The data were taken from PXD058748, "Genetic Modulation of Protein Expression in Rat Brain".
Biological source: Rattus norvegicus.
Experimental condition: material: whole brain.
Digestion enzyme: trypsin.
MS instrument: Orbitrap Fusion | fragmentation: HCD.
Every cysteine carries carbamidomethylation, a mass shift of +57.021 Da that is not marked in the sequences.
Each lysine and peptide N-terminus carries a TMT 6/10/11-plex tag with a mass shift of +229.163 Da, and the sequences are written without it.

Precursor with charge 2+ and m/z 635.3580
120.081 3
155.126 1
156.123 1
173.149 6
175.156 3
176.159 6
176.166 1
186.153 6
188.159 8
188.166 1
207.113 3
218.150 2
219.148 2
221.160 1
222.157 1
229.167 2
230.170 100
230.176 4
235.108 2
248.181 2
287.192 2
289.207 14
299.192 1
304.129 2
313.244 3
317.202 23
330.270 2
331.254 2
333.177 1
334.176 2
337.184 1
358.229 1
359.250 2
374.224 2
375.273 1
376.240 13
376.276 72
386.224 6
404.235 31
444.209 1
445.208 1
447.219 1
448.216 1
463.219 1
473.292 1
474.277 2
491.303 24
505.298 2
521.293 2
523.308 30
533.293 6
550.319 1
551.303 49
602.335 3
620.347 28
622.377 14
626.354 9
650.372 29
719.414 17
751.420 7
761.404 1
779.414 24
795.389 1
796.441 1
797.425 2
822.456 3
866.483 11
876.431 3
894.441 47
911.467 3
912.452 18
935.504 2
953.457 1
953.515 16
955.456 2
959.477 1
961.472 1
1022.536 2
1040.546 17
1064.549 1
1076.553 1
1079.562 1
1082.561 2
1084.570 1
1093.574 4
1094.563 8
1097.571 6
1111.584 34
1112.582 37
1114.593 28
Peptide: SSFVEDK
ID confidence: 0.99
Modifications: only the fixed ones
Order not shown by the fragments: none
What each peak is: imm F = 120.081; SF-CO internal = 207.113; cleaved tag = 230.170; SF internal = 235.108; a1 = 289.207; b1 = 317.202; SFV internal = 334.176; y1-NH3 = 359.250; a2 = 376.240; y1 = 376.276; b2-H2O = 386.224; b2 = 404.235; SFVE internal = 463.219; y2-H2O = 473.292; y2-NH3 = 474.277; y2 = 491.303; a3 = 523.308; b3-H2O = 533.293; b3 = 551.303; y3-H2O = 602.335; y3 = 620.347; a4 = 622.377; p-H2O^2 = 626.354; b4 = 650.372; y4 = 719.414; a5 = 751.420; b5-H2O = 761.404; b5 = 779.414; y5 = 866.483; b6-H2O = 876.431; b6 = 894.441; y6-H2O = 935.504; y6 = 953.515